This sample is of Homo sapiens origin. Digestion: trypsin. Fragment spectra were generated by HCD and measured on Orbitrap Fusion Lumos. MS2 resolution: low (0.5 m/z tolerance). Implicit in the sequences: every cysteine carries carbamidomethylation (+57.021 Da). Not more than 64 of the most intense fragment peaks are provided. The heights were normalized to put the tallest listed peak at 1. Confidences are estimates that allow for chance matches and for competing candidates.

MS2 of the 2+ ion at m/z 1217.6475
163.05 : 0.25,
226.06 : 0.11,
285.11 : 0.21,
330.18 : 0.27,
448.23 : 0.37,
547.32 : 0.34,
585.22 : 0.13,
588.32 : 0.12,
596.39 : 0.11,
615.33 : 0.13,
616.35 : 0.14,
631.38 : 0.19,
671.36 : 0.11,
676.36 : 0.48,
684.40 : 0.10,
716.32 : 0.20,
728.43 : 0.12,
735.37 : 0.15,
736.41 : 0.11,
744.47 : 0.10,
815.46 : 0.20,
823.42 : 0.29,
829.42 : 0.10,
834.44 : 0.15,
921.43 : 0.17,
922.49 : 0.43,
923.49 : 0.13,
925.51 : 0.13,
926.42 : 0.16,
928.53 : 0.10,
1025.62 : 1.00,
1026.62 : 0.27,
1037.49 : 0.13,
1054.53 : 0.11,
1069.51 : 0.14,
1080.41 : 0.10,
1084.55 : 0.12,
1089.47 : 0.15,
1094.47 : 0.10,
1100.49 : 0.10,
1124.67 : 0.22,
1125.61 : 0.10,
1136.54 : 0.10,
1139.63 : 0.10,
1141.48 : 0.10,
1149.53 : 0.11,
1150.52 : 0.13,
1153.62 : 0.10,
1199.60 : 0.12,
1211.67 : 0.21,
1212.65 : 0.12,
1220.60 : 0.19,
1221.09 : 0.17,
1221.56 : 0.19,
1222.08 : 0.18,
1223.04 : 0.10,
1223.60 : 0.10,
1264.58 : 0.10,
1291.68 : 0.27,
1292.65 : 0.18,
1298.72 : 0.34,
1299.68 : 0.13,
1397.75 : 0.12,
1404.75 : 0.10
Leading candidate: [Carbamyl]-GIAYVEFVDVSSVPLAIGLTGQR
Conf.: 90%
Alternatives: none
Theoretical neutral mass: 2433.2904 Da | Precursor mass error: -4.1 ppm | Share of listed intensity explained: 50% | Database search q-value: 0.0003 | Organism: Homo sapiens
Ion assignments: b3 = 285.11, b4 = 448.23, b5 = 547.32, y6 = 631.38, b6 = 676.36, y7 = 744.47, y8 = 815.46, b7 = 823.42, b8 = 922.49, b8 isotope = 923.49, y9 = 928.53, y10 = 1025.62, y10 isotope = 1026.62, b9 = 1037.49, y11 = 1124.67, y11 isotope = 1125.61, b10 = 1136.54, y12 = 1211.67, y12 isotope = 1212.65, b11 = 1223.60, y13 = 1298.72, y13 isotope = 1299.68, y14 = 1397.75